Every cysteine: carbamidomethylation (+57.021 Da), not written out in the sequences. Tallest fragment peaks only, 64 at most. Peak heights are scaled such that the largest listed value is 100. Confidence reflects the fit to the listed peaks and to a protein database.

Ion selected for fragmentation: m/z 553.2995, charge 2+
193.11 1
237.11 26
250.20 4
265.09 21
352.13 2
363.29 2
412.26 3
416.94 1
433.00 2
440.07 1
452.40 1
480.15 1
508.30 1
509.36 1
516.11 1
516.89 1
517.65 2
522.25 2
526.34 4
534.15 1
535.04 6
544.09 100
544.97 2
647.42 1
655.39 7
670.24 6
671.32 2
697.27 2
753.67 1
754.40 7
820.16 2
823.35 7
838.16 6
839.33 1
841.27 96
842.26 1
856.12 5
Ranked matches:
  TYSVEYLPK[Label:13C(6)] (confidence 0.99)
Molecular formula: C46[13C]6H78N10O16
Monoisotopic mass: 1104.5799 Da
Mass error: +4.1 ppm
Matched intensity: 84%
Cleavages seen: 6 of 8
Taxon: Mus musculus
Observed mass: 1104.584 Da
Residues the ladder does not order: T1-Y2, P8-K9
Annotated peaks: 544.09 [precursor-H2O++]; 841.27 [y(7)]; 237.11 [a(2)]; 265.09 [b(2)]; 655.39 [y(5)]; 754.40 [y(6)]; 823.35 [y(7)-H2O]; 526.34 [y(4)]; 250.20 [y(2)]; 412.26 [y(7)-H2O++]; 363.29 [y(3)]; 842.26 [y(7) isotope]

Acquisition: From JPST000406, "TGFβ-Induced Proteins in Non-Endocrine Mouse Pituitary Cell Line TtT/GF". The sample was prepared from Mus musculus. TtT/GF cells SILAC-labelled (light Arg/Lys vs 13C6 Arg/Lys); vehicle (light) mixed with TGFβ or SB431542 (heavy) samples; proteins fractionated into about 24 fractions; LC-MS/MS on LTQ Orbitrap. Conditions of this sample: strain: TtT/GF; material: cultured cells; silac mix: vehicle (light) and SB431542 TGFβ receptor I inhibitor (heavy); fraction: fraction 9. Cleavage enzyme: trypsin. The peptides were measured on LTQ Orbitrap. Low-resolution MS/MS; allow 0.5 m/z on fragment masses.